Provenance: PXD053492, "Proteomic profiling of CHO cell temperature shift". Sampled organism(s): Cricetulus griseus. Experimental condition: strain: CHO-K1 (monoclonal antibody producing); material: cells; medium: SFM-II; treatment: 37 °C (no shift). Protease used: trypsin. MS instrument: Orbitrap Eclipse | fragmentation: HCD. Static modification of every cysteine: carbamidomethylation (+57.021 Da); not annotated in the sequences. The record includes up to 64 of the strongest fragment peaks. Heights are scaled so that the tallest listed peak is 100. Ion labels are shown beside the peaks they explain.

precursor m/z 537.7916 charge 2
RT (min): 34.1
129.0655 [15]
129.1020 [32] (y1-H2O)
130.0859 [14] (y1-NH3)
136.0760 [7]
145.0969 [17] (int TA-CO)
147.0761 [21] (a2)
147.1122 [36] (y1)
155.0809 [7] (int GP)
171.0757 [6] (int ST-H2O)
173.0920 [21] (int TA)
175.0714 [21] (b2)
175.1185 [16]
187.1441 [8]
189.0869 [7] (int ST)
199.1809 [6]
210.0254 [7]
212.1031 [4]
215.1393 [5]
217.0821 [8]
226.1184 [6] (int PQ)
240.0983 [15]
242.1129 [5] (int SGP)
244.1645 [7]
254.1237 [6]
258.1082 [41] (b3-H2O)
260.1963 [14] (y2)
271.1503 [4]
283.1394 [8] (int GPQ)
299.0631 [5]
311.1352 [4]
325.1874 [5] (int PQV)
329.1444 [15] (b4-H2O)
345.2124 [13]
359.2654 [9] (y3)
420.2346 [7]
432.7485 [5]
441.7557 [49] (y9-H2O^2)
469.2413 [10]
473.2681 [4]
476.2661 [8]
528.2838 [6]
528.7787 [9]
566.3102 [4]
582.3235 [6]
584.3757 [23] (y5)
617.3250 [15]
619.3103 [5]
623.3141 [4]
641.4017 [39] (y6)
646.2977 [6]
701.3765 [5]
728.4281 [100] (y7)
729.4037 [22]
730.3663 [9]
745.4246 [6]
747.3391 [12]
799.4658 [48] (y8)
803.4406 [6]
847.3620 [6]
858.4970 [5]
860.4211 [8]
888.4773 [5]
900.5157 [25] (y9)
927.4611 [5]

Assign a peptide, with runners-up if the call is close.
SSTASGPQVLK
Reliability: 99%

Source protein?
Integrin alpha-5 (Itga5, A0A061IJ01), residues 904 to 914; the same sequence is also encoded elsewhere (other genes: 2).

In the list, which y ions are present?
y1, y2, y3, y5, y6, y7, y8 and y9.

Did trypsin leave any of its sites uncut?
No missed sites.

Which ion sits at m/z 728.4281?
Identity of m/z 728.4281: y7 - the last 7 residues (SGPQVLK), charge 1+.